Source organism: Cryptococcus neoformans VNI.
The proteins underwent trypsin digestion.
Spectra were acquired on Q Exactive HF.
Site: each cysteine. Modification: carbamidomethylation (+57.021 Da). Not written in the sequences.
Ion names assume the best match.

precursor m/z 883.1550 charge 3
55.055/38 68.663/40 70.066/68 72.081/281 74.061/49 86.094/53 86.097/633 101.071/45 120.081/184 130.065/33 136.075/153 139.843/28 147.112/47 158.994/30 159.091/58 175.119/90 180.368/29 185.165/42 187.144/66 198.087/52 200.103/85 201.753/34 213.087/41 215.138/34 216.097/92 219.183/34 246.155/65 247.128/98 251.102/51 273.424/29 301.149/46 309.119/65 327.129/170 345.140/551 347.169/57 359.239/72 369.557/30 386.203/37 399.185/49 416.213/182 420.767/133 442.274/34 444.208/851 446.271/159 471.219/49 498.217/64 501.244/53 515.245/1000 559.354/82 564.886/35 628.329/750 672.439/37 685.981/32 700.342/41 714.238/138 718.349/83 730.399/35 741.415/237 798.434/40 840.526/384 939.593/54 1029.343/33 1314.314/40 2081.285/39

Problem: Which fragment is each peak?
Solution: y(1) +R = 175.12 | y(2) +A = 246.16 | y(3) +L = 359.24 | y(4) +S = 446.27 | y(5) +L = 559.35 | y(6) +L = 672.44 | y(8) +PA = 840.53 | y(8)(2+) = 420.77 | y(9) +V = 939.59 | b(3) +(+42.01)-STN = 345.14 | b(4) +V = 444.21 | b(5) +A = 515.25 | b(6) +L = 628.33 | b(7) +L = 741.42 | b(8) +G = 798.43 | b(2)-H2O = 213.09 | b(3)-H2O = 327.13 | b(5)-NH3 = 498.22 | a(4) = 416.21 | int TN-H2O = 198.09 | int AQ = 200.10 | int TN = 216.10 | int SY = 251.10 | int GSGV = 301.15 | int FAQ = 347.17 | int TNVA = 386.20 | imm P = 70.07 | imm V = 72.08 | imm T = 74.06 | imm L/I = 86.10 | imm Q = 101.07 | imm F = 120.08 | imm Y = 136.08

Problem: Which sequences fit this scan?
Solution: (+42.01)-STNVALLGSGVFAQASYVPALLSLAR, high

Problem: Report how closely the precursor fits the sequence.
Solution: The computed m/z is 883.1533; the error is therefore +1.9 ppm.

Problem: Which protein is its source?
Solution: NAD-binding Rossmann fold oxidoreductase (CNAG_02117, J9VMJ0), residues 2 to 27.

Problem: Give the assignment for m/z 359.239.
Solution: That peak, m/z 359.239, is y(3): the last 3 residues (LAR), charge 1+.